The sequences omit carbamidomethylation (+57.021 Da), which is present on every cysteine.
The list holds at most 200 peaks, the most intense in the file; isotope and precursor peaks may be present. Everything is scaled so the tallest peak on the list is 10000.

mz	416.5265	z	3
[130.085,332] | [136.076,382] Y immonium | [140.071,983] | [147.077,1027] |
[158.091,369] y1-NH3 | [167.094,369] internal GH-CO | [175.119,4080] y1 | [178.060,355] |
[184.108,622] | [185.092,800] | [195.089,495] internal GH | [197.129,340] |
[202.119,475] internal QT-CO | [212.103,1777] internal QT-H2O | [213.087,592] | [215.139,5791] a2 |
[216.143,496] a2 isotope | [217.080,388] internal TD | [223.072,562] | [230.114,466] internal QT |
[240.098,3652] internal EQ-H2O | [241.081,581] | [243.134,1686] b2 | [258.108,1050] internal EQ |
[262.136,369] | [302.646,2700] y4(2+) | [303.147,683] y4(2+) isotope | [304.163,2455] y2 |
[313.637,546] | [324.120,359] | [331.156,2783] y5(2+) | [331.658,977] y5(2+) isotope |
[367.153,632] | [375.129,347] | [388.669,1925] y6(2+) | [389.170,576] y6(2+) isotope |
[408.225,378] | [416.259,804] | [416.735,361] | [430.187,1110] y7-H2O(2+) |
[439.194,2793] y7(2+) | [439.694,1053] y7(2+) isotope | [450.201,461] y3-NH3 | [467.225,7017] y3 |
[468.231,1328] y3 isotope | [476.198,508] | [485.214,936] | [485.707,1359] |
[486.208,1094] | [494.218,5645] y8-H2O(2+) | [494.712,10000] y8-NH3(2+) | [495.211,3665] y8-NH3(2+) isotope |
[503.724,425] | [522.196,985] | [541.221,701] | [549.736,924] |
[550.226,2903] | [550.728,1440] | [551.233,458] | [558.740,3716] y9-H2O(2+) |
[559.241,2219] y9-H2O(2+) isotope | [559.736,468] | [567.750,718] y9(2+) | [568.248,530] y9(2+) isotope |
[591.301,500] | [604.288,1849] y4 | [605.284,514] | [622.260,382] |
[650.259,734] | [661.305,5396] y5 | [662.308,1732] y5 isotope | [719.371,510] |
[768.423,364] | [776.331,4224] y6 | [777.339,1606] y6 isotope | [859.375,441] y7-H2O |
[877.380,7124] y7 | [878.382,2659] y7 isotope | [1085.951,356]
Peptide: IEQTDGHYER
Posterior probability: 99%
Next best: nothing close
PTMs: none; Molecular formula: C52H78N16O20; Error: -0.1 ppm; Share of listed intensity explained: 79%; Backbone bonds with an ion: 9 of 9; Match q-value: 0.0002; Measured neutral mass: 1246.558 Da; Order not fixed by the main ion series: none

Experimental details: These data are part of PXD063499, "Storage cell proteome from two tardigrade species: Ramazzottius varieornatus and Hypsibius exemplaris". Organisms in this study: Ramazzottius varieornatus and Hypsibius exemplaris. Conditions of this sample: material: storage cells; treatment: starved 48 h. Proteolysis was carried out with trypsin. The mass spectrometer used was Orbitrap Exploris 480, with HCD as the fragmentation method.